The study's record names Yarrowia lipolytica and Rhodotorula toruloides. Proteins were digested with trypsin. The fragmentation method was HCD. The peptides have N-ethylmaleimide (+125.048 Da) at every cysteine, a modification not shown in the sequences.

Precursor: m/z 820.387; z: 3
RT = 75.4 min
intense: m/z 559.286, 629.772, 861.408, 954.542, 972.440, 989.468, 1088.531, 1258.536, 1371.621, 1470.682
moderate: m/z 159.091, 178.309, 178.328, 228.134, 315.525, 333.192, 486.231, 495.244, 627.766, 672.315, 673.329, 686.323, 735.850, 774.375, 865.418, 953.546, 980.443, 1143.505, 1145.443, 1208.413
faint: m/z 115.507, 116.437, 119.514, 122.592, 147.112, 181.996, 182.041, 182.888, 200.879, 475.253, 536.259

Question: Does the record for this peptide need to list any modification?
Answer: No, nothing to report.

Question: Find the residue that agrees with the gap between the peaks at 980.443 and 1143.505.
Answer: The difference is 163.062, which corresponds to tyrosine (Y), residue mass 163.063.

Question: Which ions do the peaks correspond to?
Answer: 147.112 is y1+ +K; 333.192 is y2+ +W; 559.286 is y4+ +PE; 673.329 is y5+ +N; 774.375 is y6+ +T; 861.408 is y7+ +S; 989.468 is y8+ +Q; 495.244 is y8++; 1088.531 is y9+ +V; 486.231 is b4+; 865.418 is b7+ +EHL; 980.443 is b8+ +D; 1143.505 is b9+ +Y; 1258.536 is b10+ +D; 629.772 is b10++; 1371.621 is b11+ +I; 686.323 is b11++; 1470.682 is b12+ +V; 735.850 is b12++; 972.440 is y8-NH3+; 536.259 is y9-NH3++; 228.134 is int(VQ); 159.091 is W immonium

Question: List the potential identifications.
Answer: LGWEEHLDYDIVQSTNPEWK (prob. 99%)